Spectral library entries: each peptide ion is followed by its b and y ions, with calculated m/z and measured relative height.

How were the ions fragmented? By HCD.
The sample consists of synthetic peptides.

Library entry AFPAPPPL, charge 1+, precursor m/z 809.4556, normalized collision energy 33
• 591.350  0.03 [y6]
• 581.308  0.01 [b6]
• 484.255  0.03 [b5]
• 423.260  1.00 [y4]
• 387.203  0.02 [b4]
• 326.207  0.34 [y3]
• 316.166  0.08 [b3]
• 229.155  0.14 [y2]
• 219.113  0.02 [b2]

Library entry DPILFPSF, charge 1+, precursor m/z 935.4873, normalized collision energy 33
• 586.324  0.23 [b5]
• 497.239  0.20 [y4]
• 439.255  0.68 [b4]
• 350.171  0.48 [y3]
• 326.171  1.00 [b3]
• 253.118  0.11 [y2]
• 213.087  0.12 [b2]
• 166.086  0.03 [y1]

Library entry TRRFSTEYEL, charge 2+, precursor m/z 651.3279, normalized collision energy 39
• 1044.500  0.03 [y8]
• 1041.511  0.02 [b8]
• 878.448  0.04 [b7]
• 749.405  0.02 [b6]
• 648.358  0.01 [b5]
• 600.804  0.04 [y9^2]
• 585.781  0.30 [b9^2]
• 561.326  0.01 [b4]
• 521.259  0.17 [b8^2]
• 439.728  1.00 [b7^2]
• 424.208  0.02 [y3]
• 414.257  0.06 [b3]
• 375.206  0.10 [b6^2]
• 324.682  0.05 [b5^2]
• 261.145  0.04 [y2]
• 258.156  0.05 [b2]
• 132.102  0.27 [y1]